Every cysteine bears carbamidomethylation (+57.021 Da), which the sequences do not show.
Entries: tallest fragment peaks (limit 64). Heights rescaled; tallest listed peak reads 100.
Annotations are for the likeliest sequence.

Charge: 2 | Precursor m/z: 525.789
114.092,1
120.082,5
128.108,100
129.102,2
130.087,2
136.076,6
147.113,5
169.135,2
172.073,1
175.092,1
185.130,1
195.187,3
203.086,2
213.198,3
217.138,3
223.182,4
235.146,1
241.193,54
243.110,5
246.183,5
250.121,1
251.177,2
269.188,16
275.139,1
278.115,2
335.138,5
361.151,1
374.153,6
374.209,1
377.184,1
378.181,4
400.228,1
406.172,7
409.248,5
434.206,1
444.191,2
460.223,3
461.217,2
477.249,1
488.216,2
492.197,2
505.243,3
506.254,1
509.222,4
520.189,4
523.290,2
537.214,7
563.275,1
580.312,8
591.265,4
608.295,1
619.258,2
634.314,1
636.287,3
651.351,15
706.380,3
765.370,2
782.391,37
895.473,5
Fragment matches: {"147.11": "y1", "246.18": "y2", "409.25": "y3", "523.29": "y4", "580.31": "y5", "651.35": "y6", "782.39": "y7", "895.47": "y8", "269.19": "b2", "400.23": "b3", "129.10": "y1-H2O", "130.09": "y1-NH3", "765.37": "y7-NH3", "251.18": "b2-H2O", "128.11": "a1", "241.19": "a2", "172.07": "internal-GN", "175.09": "internal-MA-CO", "203.09": "internal-MA", "243.11": "internal-AGN", "250.12": "internal-NY-CO", "278.12": "internal-NY", "335.14": "internal-GNY", "374.15": "internal-MAGN", "377.18": "internal-NYV", "406.17": "internal-AGNY", "434.21": "internal-GNYV", "136.08": "immonium Y"}
Proposed sequence: [Acetyl]-LIMAGNYVK, 85%
Elemental formula: C48H79N11O13S
Calculated monoisotopic mass: 1049.5580 Da
Share of listed intensity explained: 79%
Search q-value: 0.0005
Order taken from the database: none

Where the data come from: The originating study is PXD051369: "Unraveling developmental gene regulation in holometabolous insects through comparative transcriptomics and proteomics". The sample material stems from Bombyx mori. Conditions of this sample: material: whole animal; time: egg, freshly laid (white); stage: egg. The proteins underwent trypsin digestion. Fragment spectra were generated by HCD and measured on Orbitrap Exploris 480.